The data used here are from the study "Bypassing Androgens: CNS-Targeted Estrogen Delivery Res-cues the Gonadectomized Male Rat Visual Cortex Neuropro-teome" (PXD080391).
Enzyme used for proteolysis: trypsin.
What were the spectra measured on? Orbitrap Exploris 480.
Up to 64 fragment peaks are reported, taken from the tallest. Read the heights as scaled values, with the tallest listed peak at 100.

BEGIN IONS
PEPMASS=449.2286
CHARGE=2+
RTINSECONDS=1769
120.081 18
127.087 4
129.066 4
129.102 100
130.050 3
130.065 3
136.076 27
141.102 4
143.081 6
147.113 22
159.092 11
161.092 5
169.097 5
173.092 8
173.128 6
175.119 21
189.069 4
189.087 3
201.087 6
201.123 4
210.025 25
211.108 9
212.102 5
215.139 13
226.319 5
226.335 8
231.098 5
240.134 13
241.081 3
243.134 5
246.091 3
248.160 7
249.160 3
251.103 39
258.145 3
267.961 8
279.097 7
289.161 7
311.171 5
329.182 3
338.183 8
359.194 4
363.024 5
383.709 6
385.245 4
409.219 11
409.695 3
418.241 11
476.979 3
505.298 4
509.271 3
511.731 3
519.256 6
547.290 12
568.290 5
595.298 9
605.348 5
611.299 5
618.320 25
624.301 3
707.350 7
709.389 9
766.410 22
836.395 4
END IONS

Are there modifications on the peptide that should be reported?
None to report.

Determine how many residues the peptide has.
It contains 8 residues.

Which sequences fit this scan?
MGGFKETK
Assignment confidence: 0.99

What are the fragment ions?
147.113 y1; 248.160 y2; 505.298 y4; 709.389 y6; 766.410 y7; 383.709 y7²⁺; 189.069 b2; 246.091 b3; 129.102 y1-H2O; 359.194 y3-H2O; 120.081 immonium F

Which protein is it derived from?
Protein kinase C and casein kinase substrate in neurons protein 1 (Pacsin1, Q9Z0W5), residues 123 to 130; number of other genes with the same peptide: 1.

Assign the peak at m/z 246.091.
Peak m/z 246.091 -> b3: the first 3 residues (MGG), charge 1+.